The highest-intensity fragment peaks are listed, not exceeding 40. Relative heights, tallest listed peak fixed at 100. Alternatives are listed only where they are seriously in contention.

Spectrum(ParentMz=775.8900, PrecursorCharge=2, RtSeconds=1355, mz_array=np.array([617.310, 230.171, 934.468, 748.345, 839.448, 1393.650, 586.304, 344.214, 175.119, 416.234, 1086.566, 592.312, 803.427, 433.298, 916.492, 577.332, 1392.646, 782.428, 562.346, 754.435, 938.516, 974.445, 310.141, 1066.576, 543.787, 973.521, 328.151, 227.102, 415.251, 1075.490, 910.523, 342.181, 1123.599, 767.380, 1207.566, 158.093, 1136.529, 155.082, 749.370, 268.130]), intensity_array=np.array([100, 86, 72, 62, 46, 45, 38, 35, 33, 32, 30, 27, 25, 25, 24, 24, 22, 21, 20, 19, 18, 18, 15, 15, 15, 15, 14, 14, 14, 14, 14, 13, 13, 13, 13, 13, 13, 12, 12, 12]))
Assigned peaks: 175.119 y1 +R, 577.332 y5, 803.427 y7 +PE, 934.468 y8 +M, 1136.529 y10 +SD, 1207.566 y11 +A, 344.214 b1 +(+229.16)-N, 415.251 b2 +A, 617.310 b4 +SD, 748.345 b5 +M, 974.445 b7 +PE, 1075.490 b8 +T, 158.093 y1-NH3, 767.380 parent-NH3++, 227.102 int(PE), 310.141 int(PET-H2O), 328.151 int(PET), 230.171 intact tag
Top candidate: (+229.16)-NASDMPETITSR
Probability correct: 99%
Modified residues: a TMT 6/10/11-plex tag on the N-terminus | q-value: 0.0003 | Protein: Signal peptide peptidase (HM13, Q8TCT9) | Species: Homo sapiens | Observed mass: 1549.765 Da | Order not shown by the fragments: S3-D4, P6-E7, I9-S11

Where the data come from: The sample originates from Homo sapiens. Sample conditions: run type: fraction series; material: synovial tissue; mixed groups: rheumatoid arthritis pools and osteoarthritis pools; extract: high pH reversed-phase peptide fraction. Digestion was done with trypsin. Note that the data were acquired on Q Exactive with HCD fragmentation.